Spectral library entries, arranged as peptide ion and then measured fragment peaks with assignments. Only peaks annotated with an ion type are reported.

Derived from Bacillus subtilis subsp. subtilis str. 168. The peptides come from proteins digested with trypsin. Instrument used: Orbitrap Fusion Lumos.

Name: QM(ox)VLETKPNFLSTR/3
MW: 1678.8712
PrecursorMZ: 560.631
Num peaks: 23
120.081 128 immonium F
175.119 37 y1
212.103 31 b2-CH4SO
230.150 89 int TK
259.074 186 b2-NH3
276.101 43 b2
358.143 214 b3-NH3
363.198 52 y3
375.169 63 b3
417.727 82 y7(2+)
471.227 78 b4-NH3
476.283 55 y4
481.774 67 y8(2+)
532.298 183 y9(2+)
554.627 999 prec-H2O(3+)
587.813 167 y10-H2O(2+)
596.819 249 y10(2+)
653.361 386 y11(2+)
693.889 36 y12-H2O(2+)
702.895 275 y12(2+)
737.393 45 y6
776.412 36 y13(2+)
834.446 306 y7
Match confidence: 99%